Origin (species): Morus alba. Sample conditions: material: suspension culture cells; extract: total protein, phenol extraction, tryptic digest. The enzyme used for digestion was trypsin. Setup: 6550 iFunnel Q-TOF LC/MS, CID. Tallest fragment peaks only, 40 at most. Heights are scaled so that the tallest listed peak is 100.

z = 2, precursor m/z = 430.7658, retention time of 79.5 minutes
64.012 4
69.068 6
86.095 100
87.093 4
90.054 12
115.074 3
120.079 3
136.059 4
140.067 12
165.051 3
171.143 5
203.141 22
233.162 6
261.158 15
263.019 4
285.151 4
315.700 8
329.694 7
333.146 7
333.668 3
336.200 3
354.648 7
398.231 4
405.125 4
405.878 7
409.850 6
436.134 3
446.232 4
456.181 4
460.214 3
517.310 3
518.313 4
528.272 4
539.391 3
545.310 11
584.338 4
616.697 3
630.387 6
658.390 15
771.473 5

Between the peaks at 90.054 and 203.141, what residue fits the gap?
The gap is 113.087, which matches leucine or isoleucine (L/I), residue mass 113.084.

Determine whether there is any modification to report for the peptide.
No, nothing to report.

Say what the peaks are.
mz,ion
90.054,y1
203.141,y2
261.158,b2
446.232,b4
545.310,b5
658.390,b6
771.473,b7
528.272,b5-17
233.162,a2
517.310,a5
86.095,immonium L/I
120.079,immonium F

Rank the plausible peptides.
LFGQVLIA
P(correct): 98%
Other possibilities: nothing close

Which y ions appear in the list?
y1 and y2.

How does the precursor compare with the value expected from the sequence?
The computed m/z is 430.7656; the error is therefore +0.4 ppm.

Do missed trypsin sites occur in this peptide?
None.

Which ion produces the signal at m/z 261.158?
Peak m/z 261.158 -> b2: the first 2 residues (LF), charge 1+.